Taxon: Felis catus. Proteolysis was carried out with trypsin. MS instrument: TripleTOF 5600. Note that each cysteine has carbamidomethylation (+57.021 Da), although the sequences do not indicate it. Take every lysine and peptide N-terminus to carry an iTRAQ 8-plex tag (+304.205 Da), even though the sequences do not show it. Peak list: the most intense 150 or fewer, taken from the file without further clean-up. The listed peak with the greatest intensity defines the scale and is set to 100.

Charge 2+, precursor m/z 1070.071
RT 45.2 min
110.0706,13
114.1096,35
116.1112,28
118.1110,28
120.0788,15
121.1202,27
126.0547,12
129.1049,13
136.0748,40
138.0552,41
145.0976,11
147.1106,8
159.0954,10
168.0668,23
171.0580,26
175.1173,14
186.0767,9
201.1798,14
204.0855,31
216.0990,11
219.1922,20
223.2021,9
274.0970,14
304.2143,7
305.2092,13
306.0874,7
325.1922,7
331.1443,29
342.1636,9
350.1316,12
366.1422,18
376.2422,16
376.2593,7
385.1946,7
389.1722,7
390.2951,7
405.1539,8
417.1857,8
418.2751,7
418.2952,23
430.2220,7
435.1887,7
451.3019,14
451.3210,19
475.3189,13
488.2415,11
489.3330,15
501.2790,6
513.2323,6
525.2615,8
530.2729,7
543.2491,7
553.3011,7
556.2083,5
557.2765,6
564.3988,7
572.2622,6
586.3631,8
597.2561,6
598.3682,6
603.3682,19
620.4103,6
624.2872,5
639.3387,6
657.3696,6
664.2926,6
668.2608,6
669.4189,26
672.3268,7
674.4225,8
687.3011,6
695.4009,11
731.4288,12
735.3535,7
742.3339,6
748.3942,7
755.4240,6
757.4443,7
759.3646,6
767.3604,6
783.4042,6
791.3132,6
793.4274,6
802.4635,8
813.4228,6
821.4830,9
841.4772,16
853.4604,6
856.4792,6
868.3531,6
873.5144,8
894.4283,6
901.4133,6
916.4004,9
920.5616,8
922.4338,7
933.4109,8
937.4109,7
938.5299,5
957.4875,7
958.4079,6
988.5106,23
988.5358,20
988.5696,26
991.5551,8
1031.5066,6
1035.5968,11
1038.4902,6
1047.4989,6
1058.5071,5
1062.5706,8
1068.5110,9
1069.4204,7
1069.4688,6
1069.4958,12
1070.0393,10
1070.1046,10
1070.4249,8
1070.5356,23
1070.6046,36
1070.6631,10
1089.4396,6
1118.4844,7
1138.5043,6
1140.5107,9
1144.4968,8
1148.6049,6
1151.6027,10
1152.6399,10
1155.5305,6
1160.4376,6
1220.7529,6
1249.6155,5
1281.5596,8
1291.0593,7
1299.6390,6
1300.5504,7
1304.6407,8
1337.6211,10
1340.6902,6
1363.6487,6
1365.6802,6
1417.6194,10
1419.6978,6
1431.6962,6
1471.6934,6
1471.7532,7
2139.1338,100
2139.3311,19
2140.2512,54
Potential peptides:
  LANQAADYFGDAFK	firm
Modified residues: only the fixed ones
Formula: C84[13C]14H147N23[15N]2O28
Backbone bonds with an ion: 11 of 13
Protein's organism: Felis catus
Neutral mass: 2138.127 Da
Fragment ions: 451.3210 [y1] | 669.4189 [y3] | 841.4772 [y5] | 418.2952 [b1] | 489.3330 [b2] | 603.3682 [b3] | 731.4288 [b4] | 802.4635 [b5] | 873.5144 [b6] | 988.5358 [b7] | 1151.6027 [b8] | 1249.6155 [y8-17] | 856.4792 [b6-17] | 390.2951 [a1] | 2139.1338 [parent] | 136.0748 [imm(Y)] | 114.1096 [reporter] | 116.1112 [reporter] | 118.1110 [reporter] | 121.1202 [reporter]